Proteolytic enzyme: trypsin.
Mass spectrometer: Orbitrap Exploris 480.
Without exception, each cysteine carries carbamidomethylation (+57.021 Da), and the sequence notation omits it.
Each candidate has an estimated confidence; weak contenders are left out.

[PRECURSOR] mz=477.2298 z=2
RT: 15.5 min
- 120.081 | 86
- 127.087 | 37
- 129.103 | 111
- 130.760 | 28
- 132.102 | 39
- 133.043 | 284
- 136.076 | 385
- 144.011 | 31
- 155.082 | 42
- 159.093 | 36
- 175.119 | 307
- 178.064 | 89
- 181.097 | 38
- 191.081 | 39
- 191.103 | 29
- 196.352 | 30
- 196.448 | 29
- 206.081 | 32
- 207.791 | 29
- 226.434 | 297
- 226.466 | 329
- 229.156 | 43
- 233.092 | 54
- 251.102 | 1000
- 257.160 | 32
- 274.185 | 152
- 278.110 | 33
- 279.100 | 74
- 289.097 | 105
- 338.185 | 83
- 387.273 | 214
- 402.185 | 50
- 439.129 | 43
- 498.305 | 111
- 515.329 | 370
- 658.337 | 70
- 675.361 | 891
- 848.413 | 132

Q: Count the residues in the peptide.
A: Residue count: 7.

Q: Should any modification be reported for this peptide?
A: No, nothing to report.

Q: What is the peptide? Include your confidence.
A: DYCQLVR (high)

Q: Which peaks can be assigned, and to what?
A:
a2 251.102
y5 675.361
imm(Y) 136.076
y4 515.329
y1 175.119
imm(C(cam)) 133.043
y3 387.273
y2 274.185
y4-NH3 498.305
internal-CQ 289.097
y5²⁺ 338.185
b2 279.100
y5-NH3 658.337
b3 439.129
y2-NH3 257.160